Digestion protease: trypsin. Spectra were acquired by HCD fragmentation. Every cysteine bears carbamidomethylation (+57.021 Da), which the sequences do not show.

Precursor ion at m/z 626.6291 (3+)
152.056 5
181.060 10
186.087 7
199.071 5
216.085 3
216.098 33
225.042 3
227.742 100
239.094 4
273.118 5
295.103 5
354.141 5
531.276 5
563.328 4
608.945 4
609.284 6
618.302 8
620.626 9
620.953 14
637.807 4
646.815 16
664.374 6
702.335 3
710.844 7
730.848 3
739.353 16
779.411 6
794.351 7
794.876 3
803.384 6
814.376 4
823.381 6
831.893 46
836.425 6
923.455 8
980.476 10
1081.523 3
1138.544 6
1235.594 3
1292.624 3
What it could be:
#1 SQGQGQGPGTGSGDTYRPK (near certain)
Mods: none; Precursor mass error: -0.5 ppm; Intensity explained: 61%; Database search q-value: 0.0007; Observed mass: 1876.865 Da
Labelled peaks: int QG = 186.087 | b2-NH3 = 199.071 | b2 = 216.098 | b3 = 273.118 | y4 = 563.328 | y12++ = 618.302 | parent-H2O+++ = 620.626 | parent-NH3+++ = 620.953 | y13-H2O++ = 637.807 | y13++ = 646.815 | y5 = 664.374 | y14-NH3++ = 702.335 | y14++ = 710.844 | y15-NH3++ = 730.848 | y15++ = 739.353 | y6 = 779.411 | y16-NH3++ = 794.876 | y16++ = 803.384 | y17-NH3++ = 823.381 | y17++ = 831.893 | y7 = 836.425 | y8 = 923.455 | y9 = 980.476 | y10 = 1081.523 | y11 = 1138.544 | y12 = 1235.594 | y13 = 1292.624